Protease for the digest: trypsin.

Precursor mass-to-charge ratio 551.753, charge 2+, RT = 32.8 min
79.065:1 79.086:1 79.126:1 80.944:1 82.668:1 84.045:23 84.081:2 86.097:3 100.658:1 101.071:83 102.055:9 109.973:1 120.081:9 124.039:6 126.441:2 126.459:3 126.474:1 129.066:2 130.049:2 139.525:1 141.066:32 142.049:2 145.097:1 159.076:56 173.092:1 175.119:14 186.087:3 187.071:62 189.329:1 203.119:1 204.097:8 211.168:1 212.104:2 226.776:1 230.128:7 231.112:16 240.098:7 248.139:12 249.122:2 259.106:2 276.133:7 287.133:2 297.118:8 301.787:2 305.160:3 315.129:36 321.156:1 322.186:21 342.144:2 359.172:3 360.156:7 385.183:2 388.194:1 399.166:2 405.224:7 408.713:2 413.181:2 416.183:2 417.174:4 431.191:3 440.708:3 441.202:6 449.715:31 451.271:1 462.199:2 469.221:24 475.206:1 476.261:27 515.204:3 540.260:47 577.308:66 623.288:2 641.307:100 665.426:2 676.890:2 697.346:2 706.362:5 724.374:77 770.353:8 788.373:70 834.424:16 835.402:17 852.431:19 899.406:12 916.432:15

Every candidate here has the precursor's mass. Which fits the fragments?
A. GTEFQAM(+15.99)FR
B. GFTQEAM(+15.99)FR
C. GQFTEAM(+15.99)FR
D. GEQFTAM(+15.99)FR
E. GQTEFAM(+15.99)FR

Option D: GEQFTAM(+15.99)FR.

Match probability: 99%
Matched peaks: {"641.307": "y5", "101.071": "Q immonium", "724.374": "y6-CH4SO", "788.373": "y6", "577.308": "y5-CH4SO", "187.071": "b2", "159.076": "a2", "540.260": "y4", "315.129": "b3", "449.715": "y7-H2O^2", "476.261": "y4-CH4SO", "469.221": "y3", "84.045": "E-H2O immonium", "322.186": "y2", "852.431": "y7-CH4SO", "231.112": "int(FT-H2O)", "916.432": "y7", "175.119": "y1", "248.139": "int(QF-CO)", "899.406": "y7-NH3", "102.055": "E immonium", "120.081": "F immonium", "297.118": "b3-H2O", "405.224": "y3-CH4SO", "276.133": "int(QF)", "305.160": "y2-NH3", "249.122": "int(FT)", "462.199": "b4", "287.133": "a3", "173.092": "int(TA)", "321.156": "y5^2", "145.097": "int(TA-CO)"}